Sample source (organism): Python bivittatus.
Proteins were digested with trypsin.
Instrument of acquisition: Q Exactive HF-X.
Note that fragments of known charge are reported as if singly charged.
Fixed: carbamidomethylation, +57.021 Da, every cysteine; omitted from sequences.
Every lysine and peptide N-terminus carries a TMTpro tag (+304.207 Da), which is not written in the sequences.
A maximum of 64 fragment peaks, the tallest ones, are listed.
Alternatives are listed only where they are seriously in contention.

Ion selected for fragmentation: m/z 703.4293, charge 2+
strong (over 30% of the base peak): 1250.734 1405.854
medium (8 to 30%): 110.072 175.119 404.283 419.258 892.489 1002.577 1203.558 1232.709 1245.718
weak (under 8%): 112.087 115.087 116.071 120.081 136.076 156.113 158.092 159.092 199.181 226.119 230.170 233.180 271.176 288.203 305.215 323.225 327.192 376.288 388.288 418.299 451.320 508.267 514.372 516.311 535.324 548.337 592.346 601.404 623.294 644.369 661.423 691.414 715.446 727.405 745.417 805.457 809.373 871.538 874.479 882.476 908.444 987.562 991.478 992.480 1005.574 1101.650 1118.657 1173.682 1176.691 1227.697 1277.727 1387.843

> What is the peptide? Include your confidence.
- VMGVNSLILR (almost certain)

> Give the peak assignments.
112.087 is imm R-NH3, 158.092 is y1-NH3, 175.119 is y1, 271.176 is y2-NH3, 288.203 is y2, 305.215 is whole tag, 376.288 is a1, 404.283 is b1, 514.372 is y4, 535.324 is b2, 592.346 is b3, 601.404 is y5, 691.414 is b4, 715.446 is y6, 805.457 is b5, 871.538 is y8, 874.479 is b6-H2O, 892.489 is b6, 987.562 is b7-H2O, 1002.577 is y9, 1005.574 is b7, 1118.657 is b8, 1405.854 is parent

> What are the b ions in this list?
b1, b2, b3, b4, b5, b6, b7 and b8.

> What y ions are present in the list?
y1, y2, y4, y5, y6, y8 and y9.

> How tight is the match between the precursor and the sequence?
Computed m/z 703.4296, giving -0.5 ppm error.

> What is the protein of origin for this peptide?
Ubiquinol-cytochrome-c reductase complex assembly factor 1 (LOC103065509, A0A9F2R7V4), residues 70 to 79.